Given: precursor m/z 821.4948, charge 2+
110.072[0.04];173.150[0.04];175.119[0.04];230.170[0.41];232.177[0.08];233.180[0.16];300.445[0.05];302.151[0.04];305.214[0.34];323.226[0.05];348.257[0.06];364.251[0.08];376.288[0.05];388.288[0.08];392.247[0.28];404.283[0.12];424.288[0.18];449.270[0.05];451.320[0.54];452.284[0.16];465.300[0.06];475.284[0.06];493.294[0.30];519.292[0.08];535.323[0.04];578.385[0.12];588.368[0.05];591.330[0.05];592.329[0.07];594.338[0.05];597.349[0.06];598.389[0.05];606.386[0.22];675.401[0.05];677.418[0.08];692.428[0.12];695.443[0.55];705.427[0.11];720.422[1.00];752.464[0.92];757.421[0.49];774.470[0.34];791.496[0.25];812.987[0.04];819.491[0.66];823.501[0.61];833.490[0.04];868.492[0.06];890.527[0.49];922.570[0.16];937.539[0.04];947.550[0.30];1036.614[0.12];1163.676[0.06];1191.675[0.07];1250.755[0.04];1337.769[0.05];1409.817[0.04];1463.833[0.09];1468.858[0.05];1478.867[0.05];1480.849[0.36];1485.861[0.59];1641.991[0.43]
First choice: (tmtpro)-STLNVAGPFK(tmtpro)
Confidence in the match: 0.99
Runners-up: n/a
Molecular formula: C63[13C]14H126N14[15N]4O20
Explained intensity: 63%
Bonds covered: 9 of 9
Observed mass: 1640.975 Da
Peptide ends: one end was not made by the enzyme
Stretches of unproven order: none
Peak identities:
451.320  y1+ +K(tmtpro)
598.389  y2+ +F
695.443  y3+ +P
752.464  y4+ +G
823.501  y5+ +A
922.570  y6+ +V
1036.614  y7+ +N
1250.755  y9+ +TL
392.247  b1+ +(tmtpro)-S
493.294  b2+ +T
720.422  b4+ +LN
819.491  b5+ +V
890.527  b6+ +A
947.550  b7+ +G
1191.675  b9+ +PF
475.284  b2-H2O+
588.368  b3-H2O+
364.251  a1+
465.300  a2+
578.385  a3+
692.428  a4+
791.496  a5+
1163.676  a9+
812.987  parent-NH3++
1641.991  parent+
302.151  int(GPF)
305.214  cleaved tag

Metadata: The sample analysed here came from Homo sapiens. Enzyme used for proteolysis: trypsin. The data come from Q Exactive HF-X. Charge deconvolution was applied to those fragments whose charge was readable.